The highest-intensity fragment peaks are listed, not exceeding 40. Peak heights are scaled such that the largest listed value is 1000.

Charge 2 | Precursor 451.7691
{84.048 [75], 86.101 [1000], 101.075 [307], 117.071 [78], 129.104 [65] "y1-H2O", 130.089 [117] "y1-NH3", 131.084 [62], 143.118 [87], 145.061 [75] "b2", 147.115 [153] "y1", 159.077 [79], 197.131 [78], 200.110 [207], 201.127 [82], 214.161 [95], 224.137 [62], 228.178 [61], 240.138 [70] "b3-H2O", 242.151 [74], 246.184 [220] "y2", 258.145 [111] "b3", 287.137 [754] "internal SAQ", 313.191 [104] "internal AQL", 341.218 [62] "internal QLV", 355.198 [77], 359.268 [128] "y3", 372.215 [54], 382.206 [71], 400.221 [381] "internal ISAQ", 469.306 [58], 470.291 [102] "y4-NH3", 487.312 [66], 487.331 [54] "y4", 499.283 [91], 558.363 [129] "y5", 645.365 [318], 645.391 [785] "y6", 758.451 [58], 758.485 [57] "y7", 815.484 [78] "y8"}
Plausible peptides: {"SGISAQLVK": "99%"}
Modifications: none
Calculated monoisotopic mass: 901.5233 Da
Mass error: +0.4 ppm
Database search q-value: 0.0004
Protein: Elongation factor Ts (tsf, P55975)
Protein positions: 2-10
Protein's organism: Helicobacter pylori
Order taken from the database: none

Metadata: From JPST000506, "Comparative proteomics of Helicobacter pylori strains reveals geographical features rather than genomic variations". The sample: organism: Helicobacter pylori. Proteins were digested with trypsin.